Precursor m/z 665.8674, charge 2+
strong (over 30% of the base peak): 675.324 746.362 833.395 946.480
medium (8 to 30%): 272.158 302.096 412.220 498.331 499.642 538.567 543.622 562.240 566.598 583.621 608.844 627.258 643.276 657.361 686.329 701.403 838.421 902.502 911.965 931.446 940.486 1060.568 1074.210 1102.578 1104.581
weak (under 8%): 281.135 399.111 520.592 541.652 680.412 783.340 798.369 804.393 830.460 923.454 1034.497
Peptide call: TGLILSALDADNK
Confidence: almost certain
Mods: none | Formula: C57H99N15O21 | Theoretical neutral mass: 1329.7140 Da | Explained intensity: 48% | Bonds covered: 6 of 12 | Measured neutral mass: 1329.720 Da | Residues whose order the peaks leave open: T1-L3, D9-K13
What each peak is: y5 = 562.240, y6 = 675.324, y7 = 746.362, y8 = 833.395, y9 = 946.480, b3 = 272.158, b5 = 498.331, internal DAD = 302.096

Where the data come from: Peptides were generated by digestion with trypsin. Measured on timsTOF Pro.